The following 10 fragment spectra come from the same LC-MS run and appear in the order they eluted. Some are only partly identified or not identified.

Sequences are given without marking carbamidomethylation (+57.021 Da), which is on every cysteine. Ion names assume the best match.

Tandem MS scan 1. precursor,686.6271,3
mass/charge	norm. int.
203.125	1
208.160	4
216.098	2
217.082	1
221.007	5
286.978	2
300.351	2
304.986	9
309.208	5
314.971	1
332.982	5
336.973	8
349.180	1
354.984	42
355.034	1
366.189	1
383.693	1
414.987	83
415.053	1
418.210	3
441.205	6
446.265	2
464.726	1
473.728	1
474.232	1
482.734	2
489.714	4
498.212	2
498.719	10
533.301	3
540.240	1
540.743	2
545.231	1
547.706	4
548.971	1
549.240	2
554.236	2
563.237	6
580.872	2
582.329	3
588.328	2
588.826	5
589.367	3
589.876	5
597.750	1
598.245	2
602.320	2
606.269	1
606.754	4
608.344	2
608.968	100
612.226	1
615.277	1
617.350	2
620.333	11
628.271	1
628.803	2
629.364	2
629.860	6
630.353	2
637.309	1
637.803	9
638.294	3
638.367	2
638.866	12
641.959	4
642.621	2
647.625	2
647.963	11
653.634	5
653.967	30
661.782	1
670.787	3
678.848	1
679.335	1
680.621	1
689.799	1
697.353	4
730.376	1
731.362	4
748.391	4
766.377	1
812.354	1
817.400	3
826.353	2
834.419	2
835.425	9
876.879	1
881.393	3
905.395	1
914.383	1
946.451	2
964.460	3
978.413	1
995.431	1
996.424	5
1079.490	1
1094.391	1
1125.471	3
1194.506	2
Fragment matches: y2 at 208.160; y3 at 309.208; y4 at 446.265; y5 at 533.301; y6 at 620.333; y7 at 748.391; y8 at 835.425; y8^2 at 418.210; y9 at 964.460; y9^2 at 482.734; y10 at 1079.490; y10^2 at 540.240; y11 at 1194.506; y11^2 at 597.750; b5 at 582.329; b6 at 697.353; b6^2 at 349.180; b9 at 1094.391; b9^2 at 547.706; b10^2 at 612.226; y6-H2O at 602.320; y7-H2O at 730.376; y7-NH3 at 731.362; y7-NH3^2 at 366.189; y8-H2O at 817.400; y9-H2O at 946.451; y9-H2O^2 at 473.728; y13-H3PO4^2 at 689.799; b2-NH3 at 203.125; b6-H2O at 679.335; b7-H3PO4 at 766.377; b7-H3PO4^2 at 383.693; b8-H3PO4 at 881.393; b8-H3PO4^2 at 441.205; b9-H3PO4 at 996.424; b9-H3PO4^2 at 498.719; b10-H3PO4 at 1125.471; b10-H3PO4^2 at 563.237; b11-H3PO4^2 at 606.754; b12-H3PO4^2 at 670.787; b15-H3PO4^2 at 826.353; b16-H3PO4^2 at 876.879; b17-H3PO4^2 at 905.395; prec-H3PO4^3 at 653.967; prec-H2O^3 at 680.621; y9-H2O^2 M+1 at 474.232; y10^2 M+1 at 540.743
Peptide candidates: {"GR[Label:13C(6)]K[Label:2H(4)]DDDS[Phospho]DDESQSSHTGK[Label:2H(4)]": 0.99}
Mass error: +3.7 ppm
Matched intensity: 30%
Bonds covered: 12 of 17
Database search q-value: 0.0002
From protein: E3 UFM1-protein ligase 1 (UFL1, O94874)
Precursor neutral mass: 2056.859 Da

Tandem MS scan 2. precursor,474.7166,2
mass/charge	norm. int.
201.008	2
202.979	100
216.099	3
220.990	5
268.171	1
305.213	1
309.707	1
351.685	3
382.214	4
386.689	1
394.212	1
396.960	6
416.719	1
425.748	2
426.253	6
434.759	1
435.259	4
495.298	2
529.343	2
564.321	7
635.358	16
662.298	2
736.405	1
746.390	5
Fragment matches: y2 at 268.171; y3 at 382.214; y4 at 495.298; y5 at 662.298; b2 at 216.099; y5-H3PO4 at 564.321; y6-H3PO4 at 635.358; y7-H3PO4 at 736.405
Peptide candidates: {"NTAS[Phospho]LNSR[Label:13C(6)]": 0.99}
Mass error: +1.8 ppm
Matched intensity: 21%
Bonds covered: 5 of 7
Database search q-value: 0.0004
From protein: Krev interaction trapped protein 1 (KRIT1, O00522)
Precursor neutral mass: 947.419 Da

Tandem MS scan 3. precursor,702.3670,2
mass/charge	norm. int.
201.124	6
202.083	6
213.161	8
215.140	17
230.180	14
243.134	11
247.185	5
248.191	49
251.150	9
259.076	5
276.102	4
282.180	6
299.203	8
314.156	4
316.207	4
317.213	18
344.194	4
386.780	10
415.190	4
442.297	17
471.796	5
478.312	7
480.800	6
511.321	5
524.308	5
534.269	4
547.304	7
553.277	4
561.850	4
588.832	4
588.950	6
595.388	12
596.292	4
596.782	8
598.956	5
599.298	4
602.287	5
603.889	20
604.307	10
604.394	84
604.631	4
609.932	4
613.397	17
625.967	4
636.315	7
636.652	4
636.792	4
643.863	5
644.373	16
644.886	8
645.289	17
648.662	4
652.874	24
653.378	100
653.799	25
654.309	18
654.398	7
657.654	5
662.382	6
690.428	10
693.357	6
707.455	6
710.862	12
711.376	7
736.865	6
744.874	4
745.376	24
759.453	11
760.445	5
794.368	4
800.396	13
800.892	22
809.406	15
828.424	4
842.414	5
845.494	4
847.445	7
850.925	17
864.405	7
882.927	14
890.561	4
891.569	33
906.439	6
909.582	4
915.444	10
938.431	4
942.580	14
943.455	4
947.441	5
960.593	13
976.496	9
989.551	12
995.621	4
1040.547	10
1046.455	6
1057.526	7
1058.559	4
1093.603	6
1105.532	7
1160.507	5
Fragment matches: y2 at 248.191; y3 at 415.190; y4 at 547.304; y9^2 at 596.292; b2 at 213.161; b6 at 690.428; b8 at 989.551; y2-H2O at 230.180; y3-H3PO4 at 317.213; y9-H3PO4 at 1093.603; b7-H3PO4 at 759.453; b8-H3PO4 at 891.569; b9-H3PO4 at 1058.559; prec-H3PO4^2 at 653.378; prec-H2O^2 at 693.357
Peptide candidates: {"LVLSR[Label:13C(6)]DS[Phospho]K[Label:2H(4)]S[Phospho]PK[Label:2H(4)]": 0.95}
Mass error: +1.8 ppm
Matched intensity: 27%
Bonds covered: 5 of 10
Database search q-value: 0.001
From protein: Histone H1t (H1-6, P22492)
Precursor neutral mass: 1402.719 Da

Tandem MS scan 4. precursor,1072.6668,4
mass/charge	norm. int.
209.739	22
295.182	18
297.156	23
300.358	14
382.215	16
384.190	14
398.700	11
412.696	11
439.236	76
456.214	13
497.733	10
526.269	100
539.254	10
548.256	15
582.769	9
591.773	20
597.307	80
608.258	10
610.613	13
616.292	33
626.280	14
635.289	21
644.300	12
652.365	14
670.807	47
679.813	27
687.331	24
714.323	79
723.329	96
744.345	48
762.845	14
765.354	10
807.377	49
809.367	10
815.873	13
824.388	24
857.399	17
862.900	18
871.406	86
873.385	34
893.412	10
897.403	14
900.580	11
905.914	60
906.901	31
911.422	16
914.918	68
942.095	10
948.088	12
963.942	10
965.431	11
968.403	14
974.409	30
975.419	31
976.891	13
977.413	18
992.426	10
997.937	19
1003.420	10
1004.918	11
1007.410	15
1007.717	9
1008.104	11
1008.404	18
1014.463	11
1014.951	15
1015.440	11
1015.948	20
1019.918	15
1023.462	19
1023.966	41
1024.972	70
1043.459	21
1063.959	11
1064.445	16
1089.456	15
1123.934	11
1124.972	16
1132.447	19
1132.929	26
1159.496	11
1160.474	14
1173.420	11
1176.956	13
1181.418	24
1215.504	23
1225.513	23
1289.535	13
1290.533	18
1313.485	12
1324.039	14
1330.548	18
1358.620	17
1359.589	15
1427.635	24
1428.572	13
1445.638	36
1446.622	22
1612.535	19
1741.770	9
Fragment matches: y2 at 295.182; y3 at 382.215; y4 at 439.236; y5 at 526.269; y6 at 597.307; y7 at 744.345; y8 at 873.385; y10 at 1089.456; y12 at 1313.485; b5 at 616.292; b6 at 687.331; b7 at 824.388; b7^2 at 412.696; b8 at 911.422; b8^2 at 456.214; b12^2 at 644.300; b13 at 1358.620; b13^2 at 679.813; b14 at 1445.638; b14^2 at 723.329; b16^2 at 807.377; b17^2 at 871.406; b18^2 at 914.918; b20^2 at 1043.459; y12-H3PO4 at 1215.504; y12-H3PO4^2 at 608.258; y13-H3PO4 at 1330.548; y15-H3PO4 at 1612.535; y21-H3PO4^2 at 1181.418; b8-H2O at 893.412; b9-H2O^2 at 497.733; b10-H2O^2 at 548.256; b11-H2O^2 at 591.773; b12-H2O^2 at 635.289; b13-H2O^2 at 670.807; b14-H2O at 1427.635; b14-H2O^2 at 714.323; b15-H2O^2 at 762.845; b17-NH3^2 at 862.900; b18-H2O^2 at 905.914; b22-H2O^2 at 1159.496; internal PAQ at 297.156; internal SPAQ at 384.190
Peptide candidates: {"R[Label:13C(6)]HNSDAHSTTSSASPAQSPCYSNQS[Phospho]DDGS[Phospho]DTEM[Oxidation]ASGSNR[Label:13C(6)]": 0.40, "R[Label:13C(6)]HNSDAHSTTSSASPAQSPCYS[Phospho]NQSDDGS[Phospho]DTEM[Oxidation]ASGSNR[Label:13C(6)]": 0.40, "R[Label:13C(6)]HNSDAHSTTSSASPAQS[Phospho]PCYSNQSDDGS[Phospho]DTEM[Oxidation]ASGSNR[Label:13C(6)]": 0.05, "R[Label:13C(6)]HNSDAHSTTSSASPAQSPCY[Phospho]SNQSDDGS[Phospho]DTEM[Oxidation]ASGSNR[Label:13C(6)]": 0.05}
The peaks do not settle the modification site.
From protein: SIN3-HDAC complex-associated factor (SINHCAF, Q9NP50)
Precursor neutral mass: 4286.638 Da

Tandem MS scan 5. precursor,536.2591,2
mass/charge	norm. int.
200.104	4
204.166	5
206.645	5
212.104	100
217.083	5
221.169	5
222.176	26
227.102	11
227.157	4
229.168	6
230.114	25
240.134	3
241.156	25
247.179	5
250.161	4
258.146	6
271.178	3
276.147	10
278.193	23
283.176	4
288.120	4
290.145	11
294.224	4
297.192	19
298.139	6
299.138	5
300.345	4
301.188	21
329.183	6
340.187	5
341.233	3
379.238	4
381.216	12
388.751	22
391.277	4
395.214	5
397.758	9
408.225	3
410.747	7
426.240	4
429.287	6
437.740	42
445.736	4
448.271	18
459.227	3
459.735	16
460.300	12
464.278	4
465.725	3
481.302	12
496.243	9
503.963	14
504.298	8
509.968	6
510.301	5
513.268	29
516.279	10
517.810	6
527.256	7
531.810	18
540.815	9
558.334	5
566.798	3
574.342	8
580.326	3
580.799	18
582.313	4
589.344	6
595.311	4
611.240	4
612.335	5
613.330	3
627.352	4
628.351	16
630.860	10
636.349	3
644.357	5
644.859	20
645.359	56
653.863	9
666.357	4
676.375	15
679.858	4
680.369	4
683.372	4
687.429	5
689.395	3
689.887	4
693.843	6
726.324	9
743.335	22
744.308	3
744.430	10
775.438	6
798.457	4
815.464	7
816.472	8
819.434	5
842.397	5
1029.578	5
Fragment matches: none
Peptide candidates: no peptide assigned
Precursor neutral mass: 1070.504 Da

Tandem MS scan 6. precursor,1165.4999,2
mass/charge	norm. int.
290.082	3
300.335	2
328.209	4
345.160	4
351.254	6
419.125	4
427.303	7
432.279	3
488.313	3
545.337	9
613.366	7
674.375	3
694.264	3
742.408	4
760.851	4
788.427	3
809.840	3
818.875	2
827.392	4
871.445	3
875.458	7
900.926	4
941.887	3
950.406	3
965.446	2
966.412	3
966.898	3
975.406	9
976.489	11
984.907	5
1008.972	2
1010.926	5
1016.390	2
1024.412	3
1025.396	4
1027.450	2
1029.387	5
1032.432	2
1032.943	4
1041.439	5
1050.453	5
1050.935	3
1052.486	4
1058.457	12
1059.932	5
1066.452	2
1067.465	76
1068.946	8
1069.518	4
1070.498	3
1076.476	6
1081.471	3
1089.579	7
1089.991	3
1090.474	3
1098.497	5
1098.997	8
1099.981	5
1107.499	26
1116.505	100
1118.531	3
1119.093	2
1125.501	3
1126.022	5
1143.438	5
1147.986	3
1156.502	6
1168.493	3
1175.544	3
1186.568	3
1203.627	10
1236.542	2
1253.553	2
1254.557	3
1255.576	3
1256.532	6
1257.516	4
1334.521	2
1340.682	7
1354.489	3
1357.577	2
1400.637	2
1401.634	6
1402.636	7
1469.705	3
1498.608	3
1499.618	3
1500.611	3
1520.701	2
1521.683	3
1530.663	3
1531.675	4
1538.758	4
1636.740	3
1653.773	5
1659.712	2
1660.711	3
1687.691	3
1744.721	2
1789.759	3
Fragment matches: y3 at 351.254; y4 at 488.313; y5 at 545.337; y6 at 674.375; y7 at 788.427; y8 at 875.458; y9 at 976.489; y10 at 1089.579; y11 at 1203.627; y12 at 1340.682; y13 at 1469.705; y14 at 1636.740; y14^2 at 818.875; b7 at 694.264; b12 at 1354.489; y14-H3PO4 at 1538.758; y15-H3PO4 at 1653.773; y15-H3PO4^2 at 827.392; y16-H3PO4^2 at 900.926; y17-H3PO4^2 at 965.446; y18-H3PO4^2 at 1008.972; y19-H3PO4^2 at 1052.486; b10-H3PO4 at 1029.387; b11-H3PO4 at 1143.438; b12-H3PO4 at 1256.532; b13-H3PO4 at 1357.577; b16-H3PO4 at 1687.691; b17-H3PO4 at 1744.721; b19-H3PO4^2 at 984.907; b19-NH3^2 at 1025.396; b20-H3PO4^2 at 1041.439; prec-H3PO4^2 at 1116.505; prec-H2O^2 at 1156.502
Peptide candidates: {"AGSSEFDS[Phospho]EHNLTSNEGHSLK[Label:2H(4)]": 0.99}
Mass error: +2.3 ppm
Matched intensity: 42%
Bonds covered: 12 of 20
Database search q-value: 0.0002
From protein: RAS protein activator like-3 (RASAL3, Q86YV0)
Precursor neutral mass: 2328.985 Da

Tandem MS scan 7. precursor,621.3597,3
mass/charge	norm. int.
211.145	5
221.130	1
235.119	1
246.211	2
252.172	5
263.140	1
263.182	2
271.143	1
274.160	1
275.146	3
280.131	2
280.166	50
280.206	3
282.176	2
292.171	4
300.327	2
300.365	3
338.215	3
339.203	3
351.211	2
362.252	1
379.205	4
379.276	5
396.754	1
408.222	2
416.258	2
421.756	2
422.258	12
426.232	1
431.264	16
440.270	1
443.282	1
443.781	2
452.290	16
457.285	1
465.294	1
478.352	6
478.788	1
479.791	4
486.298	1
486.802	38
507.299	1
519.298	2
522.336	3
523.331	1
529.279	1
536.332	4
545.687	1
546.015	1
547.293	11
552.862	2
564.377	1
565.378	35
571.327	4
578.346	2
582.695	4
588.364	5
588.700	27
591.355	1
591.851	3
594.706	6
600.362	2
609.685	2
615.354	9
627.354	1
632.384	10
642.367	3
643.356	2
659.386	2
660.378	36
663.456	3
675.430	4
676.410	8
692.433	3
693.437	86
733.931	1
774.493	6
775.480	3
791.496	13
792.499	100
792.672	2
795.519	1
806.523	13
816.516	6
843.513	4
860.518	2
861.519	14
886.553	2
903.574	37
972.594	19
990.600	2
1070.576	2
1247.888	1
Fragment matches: y2 at 280.206; y3 at 379.276; y5 at 565.378; y6 at 693.437; y7 at 806.523; y8 at 903.574; y8^2 at 452.290; y9 at 1070.576; y15^3 at 578.346; b2 at 292.171; b3 at 379.205; b5 at 547.293; b6 at 660.378; b7 at 792.499; b7^2 at 396.754; y2-NH3 at 263.182; y3-NH3 at 362.252; y6-H2O at 675.430; y6-NH3 at 676.410; y6-H2O^2 at 338.215; y8-NH3 at 886.553; y8-H2O^2 at 443.282; y8-NH3^2 at 443.781; y9-H3PO4 at 972.594; y9-H3PO4^2 at 486.802; y10-H3PO4^2 at 552.862; y13-NH3^2 at 733.931; b2-H2O at 274.160; b2-NH3 at 275.146; b5-H2O at 529.279; b6-H2O at 642.367; b6-NH3 at 643.356; b7-H2O at 774.493; b7-NH3 at 775.480; b8-H3PO4 at 861.519; b8-H3PO4^2 at 431.264; b9-H3PO4^2 at 479.791; b10-H3PO4^2 at 536.332; b11-H3PO4^2 at 600.362; a3 at 351.211; a5 at 519.298; a6 at 632.384; prec-H3PO4^3 at 588.700; prec-H2O^3 at 615.354; internal PL at 211.145; internal LK[Label:2H(4)] at 246.211; internal PLQ at 339.203; internal PLQS at 426.232
Peptide candidates: {"ER[Label:13C(6)]SPALK[Label:2H(4)]S[Phospho]PLQSVVVR[Label:13C(6)]": 0.99}
Mass error: +2.4 ppm
Matched intensity: 76%
Bonds covered: 12 of 15
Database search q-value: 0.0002
From protein: Thyroid hormone receptor-associated protein 3 (THRAP3, Q9Y2W1)
Precursor neutral mass: 1861.057 Da

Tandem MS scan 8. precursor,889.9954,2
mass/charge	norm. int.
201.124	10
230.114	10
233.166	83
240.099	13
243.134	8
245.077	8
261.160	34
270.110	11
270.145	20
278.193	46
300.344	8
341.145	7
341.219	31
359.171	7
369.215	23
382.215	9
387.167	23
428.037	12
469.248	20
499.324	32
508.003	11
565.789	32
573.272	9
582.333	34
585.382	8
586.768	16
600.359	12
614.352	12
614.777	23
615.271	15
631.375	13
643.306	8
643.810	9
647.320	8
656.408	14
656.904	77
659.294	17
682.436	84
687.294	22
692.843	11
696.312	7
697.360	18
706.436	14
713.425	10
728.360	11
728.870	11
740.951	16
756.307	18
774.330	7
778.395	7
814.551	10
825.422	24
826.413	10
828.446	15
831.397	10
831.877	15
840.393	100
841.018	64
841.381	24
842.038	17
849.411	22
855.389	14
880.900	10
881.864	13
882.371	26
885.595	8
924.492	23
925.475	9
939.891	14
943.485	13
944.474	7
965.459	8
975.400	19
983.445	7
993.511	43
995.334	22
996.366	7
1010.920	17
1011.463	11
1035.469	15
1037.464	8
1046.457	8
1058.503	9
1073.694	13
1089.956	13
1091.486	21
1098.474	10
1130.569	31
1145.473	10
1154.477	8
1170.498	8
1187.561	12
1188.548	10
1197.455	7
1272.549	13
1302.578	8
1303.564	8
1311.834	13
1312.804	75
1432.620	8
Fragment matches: y2 at 278.193; y5 at 585.382; y6 at 682.436; y7 at 814.551; y8 at 885.595; y13 at 1312.804; y13^2 at 656.904; y14^2 at 706.436; b2 at 201.124; y15-H3PO4^2 at 740.951; b3-H3PO4 at 270.145; b4-H3PO4 at 369.215; internal AAS at 230.114
Peptide candidates: {"SLS[Phospho]VPAASTAK[Label:2H(4)]PPPLPR[Label:13C(6)]": 0.95}
Mass error: +1.4 ppm
Matched intensity: 22%
Bonds covered: 8 of 16
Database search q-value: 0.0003
From protein: Tuberin (TSC2, P49815)
Precursor neutral mass: 1777.976 Da

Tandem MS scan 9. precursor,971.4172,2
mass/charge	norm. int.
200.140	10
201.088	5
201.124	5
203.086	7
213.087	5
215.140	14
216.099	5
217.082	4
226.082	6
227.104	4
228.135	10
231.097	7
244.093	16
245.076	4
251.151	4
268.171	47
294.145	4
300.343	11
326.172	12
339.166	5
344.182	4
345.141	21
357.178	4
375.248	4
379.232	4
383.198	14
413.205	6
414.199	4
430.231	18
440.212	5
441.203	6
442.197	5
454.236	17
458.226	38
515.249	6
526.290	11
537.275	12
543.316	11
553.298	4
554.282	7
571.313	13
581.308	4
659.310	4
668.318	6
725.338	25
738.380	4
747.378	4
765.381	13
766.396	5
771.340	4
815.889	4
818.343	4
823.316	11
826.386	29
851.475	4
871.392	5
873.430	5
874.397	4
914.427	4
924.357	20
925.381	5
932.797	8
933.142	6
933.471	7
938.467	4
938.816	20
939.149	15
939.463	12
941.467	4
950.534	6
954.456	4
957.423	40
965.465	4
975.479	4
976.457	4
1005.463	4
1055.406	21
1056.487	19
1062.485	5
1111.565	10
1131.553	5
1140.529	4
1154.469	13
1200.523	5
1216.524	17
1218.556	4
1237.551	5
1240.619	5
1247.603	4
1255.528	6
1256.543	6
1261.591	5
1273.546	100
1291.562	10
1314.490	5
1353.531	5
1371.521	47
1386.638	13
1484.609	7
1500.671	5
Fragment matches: y2 at 268.171; y3 at 383.198; y4 at 454.236; y7 at 823.316; y8 at 924.357; y9 at 1055.406; y10 at 1154.469; y11 at 1314.490; y12 at 1371.521; y13 at 1484.609; b2 at 215.140; b3 at 344.182; b4 at 458.226; b5 at 571.313; y5-H3PO4 at 537.275; y6-H3PO4 at 668.318; y7-H3PO4 at 725.338; y8-H3PO4 at 826.386; y9-H3PO4 at 957.423; y10-H3PO4 at 1056.487; y11-H3PO4 at 1216.524; y12-H3PO4 at 1273.546; y13-H3PO4 at 1386.638; y14-H3PO4 at 1500.671; b3-H2O at 326.172; b4-H2O at 440.212; b4-NH3 at 441.203; b5-H2O at 553.298; b5-NH3 at 554.282; b7-NH3 at 771.340; a4 at 430.231; a5 at 543.316; internal NI-CO at 200.140; internal TE-H2O at 213.087; internal EN-CO at 216.099; internal EN-H2O at 226.082; internal NI at 228.135; internal TE at 231.097; internal EN at 244.093; internal ENI-H2O at 339.166; internal TEN at 345.141; internal ENI at 357.178; internal ENIG at 414.199
Peptide candidates: {"ITENIGCVMTGMT[Phospho]ADSR[Label:13C(6)]": 0.99}
Mass error: +3.1 ppm
Matched intensity: 67%
Bonds covered: 12 of 16
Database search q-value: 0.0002
From protein: Proteasome subunit alpha type-6 (PSMA6, P60900)
Precursor neutral mass: 1940.820 Da

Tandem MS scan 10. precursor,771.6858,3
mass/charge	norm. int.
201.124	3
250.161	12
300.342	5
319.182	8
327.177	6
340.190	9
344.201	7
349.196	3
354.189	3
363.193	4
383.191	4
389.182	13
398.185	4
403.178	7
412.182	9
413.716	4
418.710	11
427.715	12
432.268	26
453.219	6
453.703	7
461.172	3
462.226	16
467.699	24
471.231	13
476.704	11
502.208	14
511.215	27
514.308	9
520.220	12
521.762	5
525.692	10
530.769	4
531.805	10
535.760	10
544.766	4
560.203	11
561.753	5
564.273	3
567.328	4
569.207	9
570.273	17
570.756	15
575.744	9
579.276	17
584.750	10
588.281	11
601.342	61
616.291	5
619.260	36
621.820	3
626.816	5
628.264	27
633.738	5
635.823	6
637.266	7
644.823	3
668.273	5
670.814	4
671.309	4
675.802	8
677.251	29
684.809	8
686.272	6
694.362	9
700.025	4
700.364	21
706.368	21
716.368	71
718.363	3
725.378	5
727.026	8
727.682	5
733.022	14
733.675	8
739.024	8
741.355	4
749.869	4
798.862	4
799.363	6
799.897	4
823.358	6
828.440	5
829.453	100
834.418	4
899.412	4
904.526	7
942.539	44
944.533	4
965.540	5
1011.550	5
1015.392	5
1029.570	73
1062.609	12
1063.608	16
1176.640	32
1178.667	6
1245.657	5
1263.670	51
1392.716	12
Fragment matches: y2 at 344.201; y4 at 514.308; y5 at 601.342; y6 at 716.368; y7 at 829.453; y8 at 942.539; y9 at 1029.570; y10 at 1176.640; y11 at 1263.670; y12 at 1392.716; b2 at 250.161; b7^2 at 461.172; b8^2 at 525.692; b9^2 at 569.207; y2-NH3 at 327.177; y9-H2O at 1011.550; y11-H2O at 1245.657; y14-H3PO4^2 at 799.897; b3-H3PO4 at 319.182; b4-H3PO4 at 432.268; b7-H3PO4 at 823.358; b7-H3PO4^2 at 412.182; b8-H3PO4^2 at 476.704; b9-H3PO4^2 at 520.220; b9-H2O^2 at 560.203; b10-H2O^2 at 633.738; b11-H3PO4^2 at 637.266; b11-H2O^2 at 677.251; prec-H3PO4^3 at 739.024; internal IS at 201.124
Peptide candidates: {"R[Label:13C(6)]SS[Phospho]ISS[Phospho]HESFSILDSGIYR[Label:13C(6)]": 0.50, "R[Label:13C(6)]SS[Phospho]IS[Phospho]SHESFSILDSGIYR[Label:13C(6)]": 0.25, "R[Label:13C(6)]SSIS[Phospho]S[Phospho]HESFSILDSGIYR[Label:13C(6)]": 0.10, "R[Label:13C(6)]S[Phospho]SISS[Phospho]HESFSILDSGIYR[Label:13C(6)]": 0.05}
The peaks do not settle the modification site.
From protein: BLOC-2 complex member HPS5 (HPS5, Q9UPZ3)
Precursor neutral mass: 2312.036 Da

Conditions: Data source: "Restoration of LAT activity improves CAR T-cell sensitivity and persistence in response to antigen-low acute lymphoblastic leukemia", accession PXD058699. Sample species: Homo sapiens. Conditions of this sample: strain: Jurkat (CD22BBz CAR clone) co-incubated with NALM6; material: cells; time: 15 min co-incubation; extract: phosphopeptides (TiO2 and Fe-NTA enrichment); fraction: high pH fraction 11. Proteolytic enzyme: trypsin. The measurements used Q Exactive HF-X as the mass spectrometer and HCD for fragmentation.